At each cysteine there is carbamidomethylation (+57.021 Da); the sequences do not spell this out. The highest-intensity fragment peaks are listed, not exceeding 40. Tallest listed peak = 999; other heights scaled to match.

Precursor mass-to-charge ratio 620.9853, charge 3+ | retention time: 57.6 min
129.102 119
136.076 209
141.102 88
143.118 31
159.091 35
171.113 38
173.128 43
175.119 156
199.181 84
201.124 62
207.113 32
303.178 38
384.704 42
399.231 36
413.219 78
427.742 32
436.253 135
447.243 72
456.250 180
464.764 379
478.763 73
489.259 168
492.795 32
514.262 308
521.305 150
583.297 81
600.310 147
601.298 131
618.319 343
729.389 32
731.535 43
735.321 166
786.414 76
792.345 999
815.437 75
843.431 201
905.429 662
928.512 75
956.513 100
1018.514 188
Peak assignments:
  175.119 y_1
  303.178 y_2
  489.259 y_3
  735.321 y_5
  792.345 y_6
  905.429 y_7
  1018.514 y_8
  399.231 b_3
  514.262 b_4
  601.298 b_5
  843.431 b_6
  956.513 b_7
  478.763 b_7^2
  413.219 b_6-H2O^2
  815.437 a_6
  143.118 LG-CO internal
  171.113 LG internal
  159.091 immonium W
Suggested sequence: RLEDSK[GG]LLGDMWQR (prob. 99%)
Elemental formula: C79H129N25O25S; Calculated monoisotopic mass: 1859.9312 Da; Mass error: +1.5 ppm; Matched intensity: 59%; Bond coverage: 10 of 13; From protein: Activating signal cointegrator 1 complex subunit 2 (Ascc2, Q91WR3); Protein positions: 298-311; Observed mass: 1859.934 Da; Residues whose order the peaks leave open: R1-E3, D10-M11

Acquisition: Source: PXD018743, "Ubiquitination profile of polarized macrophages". Sample from Mus musculus. Conditions of this sample: material: macrophages; treatment: lipopolysaccharide; extract: K-ε-GG ubiquitin remnant peptide enrichment. Cleaved with trypsin. Acquired on Q Exactive with HCD.